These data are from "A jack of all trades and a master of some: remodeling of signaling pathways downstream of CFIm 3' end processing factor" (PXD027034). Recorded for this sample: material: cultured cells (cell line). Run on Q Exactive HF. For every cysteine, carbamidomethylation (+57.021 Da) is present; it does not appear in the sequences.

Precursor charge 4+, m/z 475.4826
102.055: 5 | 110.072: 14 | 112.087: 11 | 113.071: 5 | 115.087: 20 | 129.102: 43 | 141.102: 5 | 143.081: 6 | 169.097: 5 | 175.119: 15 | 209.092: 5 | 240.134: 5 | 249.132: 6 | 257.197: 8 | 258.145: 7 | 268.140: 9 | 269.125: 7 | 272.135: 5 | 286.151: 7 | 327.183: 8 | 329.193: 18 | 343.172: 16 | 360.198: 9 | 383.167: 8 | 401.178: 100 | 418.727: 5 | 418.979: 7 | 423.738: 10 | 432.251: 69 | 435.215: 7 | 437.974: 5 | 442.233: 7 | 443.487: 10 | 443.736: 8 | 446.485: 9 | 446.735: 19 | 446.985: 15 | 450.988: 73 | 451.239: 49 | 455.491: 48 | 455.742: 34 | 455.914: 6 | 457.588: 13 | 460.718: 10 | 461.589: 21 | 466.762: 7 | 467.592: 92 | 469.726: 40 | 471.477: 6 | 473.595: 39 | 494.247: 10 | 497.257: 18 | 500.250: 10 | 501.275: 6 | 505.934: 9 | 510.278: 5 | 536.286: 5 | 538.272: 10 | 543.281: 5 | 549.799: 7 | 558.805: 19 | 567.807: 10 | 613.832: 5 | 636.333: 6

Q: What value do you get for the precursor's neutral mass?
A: Applying (m/z − 1.00728) × 4 yields 1897.901 Da.

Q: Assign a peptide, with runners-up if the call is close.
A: ERDQRPSS(+79.97)PIRHQGR, 95%

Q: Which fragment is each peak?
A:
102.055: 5 [a1] | 110.072: 14 [Imm-H] | 112.087: 11 [Imm-R-NH3] | 113.071: 5 [unknown] | 115.087: 20 [unknown] | 129.102: 43 [unknown] | 141.102: 5 [unknown] | 143.081: 6 [unknown] | 169.097: 5 [unknown] | 175.119: 15 [y1] | 209.092: 5 [unknown] | 240.134: 5 [unknown] | 249.132: 6 [y4++] | 257.197: 8 [unknown] | 258.145: 7 [unknown] | 268.140: 9 [b2-H2O] | 269.125: 7 [b2-NH3] | 272.135: 5 [internal RD] | 286.151: 7 [b2] | 327.183: 8 [y5++] | 329.193: 18 [unknown] | 343.172: 16 [b5++] | 360.198: 9 [y3] | 383.167: 8 [b3-H2O] | 401.178: 100 [b3] | 418.727: 5 [unknown] | 418.979: 7 [unknown] | 423.738: 10 [y7-NH3++] | 432.251: 69 [y7++] | 435.215: 7 [b7++] | 437.974: 5 [unknown] | 442.233: 7 [unknown] | 443.487: 10 [unknown] | 443.736: 8 [unknown] | 446.485: 9 [unknown] | 446.735: 19 [unknown] | 446.985: 15 [unknown] | 450.988: 73 [precursor-H3PO4++++] | 451.239: 49 [precursor-H3PO4++++ iso1] | 455.491: 48 [unknown] | 455.742: 34 [unknown] | 455.914: 6 [unknown] | 457.588: 13 [unknown] | 460.718: 10 [unknown] | 461.589: 21 [unknown] | 466.762: 7 [y8-H3PO4++] | 467.592: 92 [unknown] | 469.726: 40 [b8-H3PO4++] | 471.477: 6 [unknown] | 473.595: 39 [unknown] | 494.247: 10 [unknown] | 497.257: 18 [y4] | 500.250: 10 [y12+++] | 501.275: 6 [unknown] | 505.934: 9 [unknown] | 510.278: 5 [y9-H3PO4++] | 536.286: 5 [unknown] | 538.272: 10 [unknown] | 543.281: 5 [unknown] | 549.799: 7 [unknown] | 558.805: 19 [y10-H3PO4++] | 567.807: 10 [unknown] | 613.832: 5 [unknown] | 636.333: 6 [y5-NH3]